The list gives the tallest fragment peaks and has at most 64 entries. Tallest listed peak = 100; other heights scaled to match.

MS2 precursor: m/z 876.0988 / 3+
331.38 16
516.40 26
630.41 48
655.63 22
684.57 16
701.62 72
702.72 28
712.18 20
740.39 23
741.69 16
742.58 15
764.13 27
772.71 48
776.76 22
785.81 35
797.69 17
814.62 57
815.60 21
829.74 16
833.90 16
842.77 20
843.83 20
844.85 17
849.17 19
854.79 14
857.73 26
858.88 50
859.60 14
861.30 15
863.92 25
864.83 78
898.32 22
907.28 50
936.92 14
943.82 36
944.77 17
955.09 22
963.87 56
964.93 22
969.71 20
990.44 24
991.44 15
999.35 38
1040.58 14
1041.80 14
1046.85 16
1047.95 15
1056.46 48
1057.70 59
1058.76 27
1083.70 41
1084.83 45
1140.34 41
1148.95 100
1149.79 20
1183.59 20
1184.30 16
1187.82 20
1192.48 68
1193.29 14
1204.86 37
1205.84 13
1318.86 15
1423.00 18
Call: FKAETYTQNPELFNELANGQSPK, high
Formula: C117H176N30O39 | Monoisotopic mass: 2625.2711 Da | Matched intensity: 65% | Source protein: Carbonic anhydrase (SELMODRAFT_95906, D8RL10) | Residues: 20-42 | Species: Selaginella moellendorffii
Ion assignments:
331.38 → y(3)
516.40 → y(5)
630.41 → y(6)
701.62 → y(7)
814.62 → y(8)
943.82 → y(9)
1057.70 → y(10)
1204.86 → y(11)
772.71 → y(14)++
829.74 → y(15)++
740.39 → b(6)
969.71 → b(8)
1083.70 → b(9)
655.63 → b(11)++
1423.00 → b(12)
712.18 → b(12)++
785.81 → b(13)++
842.77 → b(14)++
907.28 → b(15)++
963.87 → b(16)++
999.35 → b(17)++
1056.46 → b(18)++
1084.83 → b(19)++
1148.95 → b(20)++
1192.48 → b(21)++
684.57 → y(7)-NH3
1040.58 → y(10)-NH3
776.76 → b(13)-H2O++
898.32 → b(15)-H2O++
702.72 → y(7) 13C
815.60 → y(8) 13C
944.77 → y(9) 13C
1058.76 → y(10) 13C
1205.84 → y(11) 13C

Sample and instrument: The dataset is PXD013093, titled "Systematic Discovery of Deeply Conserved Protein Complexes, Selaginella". The specimen is from Selaginella moellendorffii. Experimental condition: run type: fraction series; material: green tissue; extract: native protein extract, size exclusion chromatography; fraction: SEC fraction 05. Digestion enzyme: trypsin. MS used: Orbitrap Fusion Lumos. Fragment masses are of low resolution, good to about 0.5 m/z.